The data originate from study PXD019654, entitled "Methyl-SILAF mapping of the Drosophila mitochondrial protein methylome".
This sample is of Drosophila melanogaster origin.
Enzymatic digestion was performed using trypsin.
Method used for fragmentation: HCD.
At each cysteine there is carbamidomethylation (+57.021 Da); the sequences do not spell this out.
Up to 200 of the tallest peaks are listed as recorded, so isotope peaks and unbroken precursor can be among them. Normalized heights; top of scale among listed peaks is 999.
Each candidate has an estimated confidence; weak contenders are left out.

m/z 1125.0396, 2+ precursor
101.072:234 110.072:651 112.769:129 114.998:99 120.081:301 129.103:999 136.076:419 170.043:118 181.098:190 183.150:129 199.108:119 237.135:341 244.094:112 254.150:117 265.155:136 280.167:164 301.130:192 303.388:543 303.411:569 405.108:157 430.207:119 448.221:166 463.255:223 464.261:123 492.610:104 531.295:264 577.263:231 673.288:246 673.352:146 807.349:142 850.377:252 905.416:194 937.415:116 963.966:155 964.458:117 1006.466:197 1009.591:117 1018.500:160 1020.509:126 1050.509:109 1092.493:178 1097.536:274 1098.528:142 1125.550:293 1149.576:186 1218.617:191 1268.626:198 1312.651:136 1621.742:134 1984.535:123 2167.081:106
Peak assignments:
- 101.072: imm Q
- 110.072: imm H
- 120.081: imm F
- 136.076: imm Y
- 405.108: internal-DEC
- 430.207: b(4)-18
- 448.221: b(4)
- 531.295: y(4)
- 577.263: b(5)
- 850.377: b(7)
- 937.415: b(8)
- 1050.509: b(9)
- 1149.576: b(10)
- 1312.651: y(10)
Plausible peptides:
* GFKDECLSIVDQYYHVIY	0.90
Chemical formula: C104H149N23O31S
Theoretical neutral mass: 2248.0511 Da
Protein's organism: Drosophila melanogaster
Measured neutral mass: 2248.065 Da
Termini: one end was not made by the enzyme
Order not shown by the fragments: G1-D4, C6-L7, D11-Y14, H15-Y18